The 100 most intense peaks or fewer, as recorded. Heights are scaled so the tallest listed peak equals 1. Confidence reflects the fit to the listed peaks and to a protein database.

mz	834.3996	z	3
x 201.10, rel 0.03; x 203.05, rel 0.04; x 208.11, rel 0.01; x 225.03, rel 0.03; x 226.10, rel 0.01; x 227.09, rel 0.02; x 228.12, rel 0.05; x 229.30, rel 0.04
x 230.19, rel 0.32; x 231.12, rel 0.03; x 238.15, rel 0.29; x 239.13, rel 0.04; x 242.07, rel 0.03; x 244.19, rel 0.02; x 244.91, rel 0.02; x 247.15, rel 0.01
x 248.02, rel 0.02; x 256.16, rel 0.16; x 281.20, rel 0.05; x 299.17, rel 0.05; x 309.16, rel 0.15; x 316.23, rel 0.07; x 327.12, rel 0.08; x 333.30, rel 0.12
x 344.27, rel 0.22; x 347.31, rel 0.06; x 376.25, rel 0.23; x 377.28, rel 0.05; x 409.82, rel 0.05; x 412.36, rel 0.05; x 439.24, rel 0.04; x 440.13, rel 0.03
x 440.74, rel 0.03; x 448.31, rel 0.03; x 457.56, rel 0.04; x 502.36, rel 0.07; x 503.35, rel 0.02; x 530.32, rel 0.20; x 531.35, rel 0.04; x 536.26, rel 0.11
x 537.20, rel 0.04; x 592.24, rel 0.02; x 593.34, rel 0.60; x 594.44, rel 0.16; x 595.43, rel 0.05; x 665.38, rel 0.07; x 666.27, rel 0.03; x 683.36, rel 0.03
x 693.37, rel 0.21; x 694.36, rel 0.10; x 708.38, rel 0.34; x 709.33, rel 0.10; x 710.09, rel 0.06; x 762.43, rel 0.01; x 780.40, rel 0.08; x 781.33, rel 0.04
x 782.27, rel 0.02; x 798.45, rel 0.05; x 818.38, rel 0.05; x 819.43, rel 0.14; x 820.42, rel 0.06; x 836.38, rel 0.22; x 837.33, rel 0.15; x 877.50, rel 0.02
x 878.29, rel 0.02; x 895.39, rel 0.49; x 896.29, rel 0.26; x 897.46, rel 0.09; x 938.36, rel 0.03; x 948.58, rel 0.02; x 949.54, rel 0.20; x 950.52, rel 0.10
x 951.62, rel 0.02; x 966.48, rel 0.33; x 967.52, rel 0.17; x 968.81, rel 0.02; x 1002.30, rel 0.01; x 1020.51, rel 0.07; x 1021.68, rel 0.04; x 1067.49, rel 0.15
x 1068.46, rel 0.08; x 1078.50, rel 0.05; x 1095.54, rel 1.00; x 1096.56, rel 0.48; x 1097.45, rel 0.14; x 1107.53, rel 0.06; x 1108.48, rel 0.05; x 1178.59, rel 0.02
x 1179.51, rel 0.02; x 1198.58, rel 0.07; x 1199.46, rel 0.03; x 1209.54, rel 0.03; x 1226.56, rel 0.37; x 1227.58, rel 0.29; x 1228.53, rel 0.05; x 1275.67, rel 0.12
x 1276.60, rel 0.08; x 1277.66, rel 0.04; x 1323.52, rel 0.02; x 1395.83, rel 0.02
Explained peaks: 376.25 -> y1 +K[+229.1629] | 536.26 -> y2 +C[+57.0215] | 593.34 -> y3 +G | 708.38 -> y4 +D | 949.54 -> y6 +LQ | 1020.51 -> y7 +A | 1107.53 -> y8 +S | 1178.59 -> y9 +A | 1275.67 -> y10 +P | 344.27 -> b1 +[+229.1629]-N | 530.32 -> b2 +W | 693.37 -> b3 +Y | 780.40 -> b4 +S | 895.39 -> b5 +D | 966.48 -> b6 +A | 1095.54 -> b7 +E | 1226.56 -> b8 +M | 1323.52 -> b9 +P | 818.38 -> y5-H2O | 819.43 -> y5-NH3 | 877.50 -> b5-H2O | 1078.50 -> b7-NH3 | 1209.54 -> b8-NH3 | 316.23 -> a1 | 502.36 -> a2 | 665.38 -> a3 | 1067.49 -> a7 | 1198.58 -> a8 | 377.28 -> y1 iso1 | 531.35 -> b2 iso1 | 537.20 -> y2 iso1 | 594.44 -> y3 iso1 | 694.36 -> b3 iso1 | 709.33 -> y4 iso1 | 781.33 -> b4 iso1 | 820.42 -> y5-NH3 iso1 | 896.29 -> b5 iso1 | 950.52 -> y6 iso1 | 967.52 -> b6 iso1 | 1021.68 -> y7 iso1 | 1096.56 -> b7 iso1 | 1108.48 -> y8 iso1 | 1227.58 -> b8 iso1 | 1276.60 -> y10 iso1
Peptide call: [+229.1629]-NWYSDAEMPASALQDGC[+57.0215]K[+229.1629] (prob. 99%)
Modifications: a TMT 6/10/11-plex tag on the N-terminus, carbamidomethylation on C17 and a TMT 6/10/11-plex tag on K18
Calculated monoisotopic mass: 2500.1768 Da
Mass error: +0.1 ppm
Bond coverage: 16 of 17
From protein: Alkaline phosphatase (Alpi, F8VPQ6)
Species: Mus musculus
Residues the ladder does not order: L13-Q14

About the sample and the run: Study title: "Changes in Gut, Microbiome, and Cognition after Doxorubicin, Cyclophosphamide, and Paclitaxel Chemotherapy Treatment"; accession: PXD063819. The sample is from Mus musculus. The proteins were cleaved with trypsin. Spectra were acquired on Orbitrap Eclipse. MS2 resolution: low (0.5 m/z tolerance).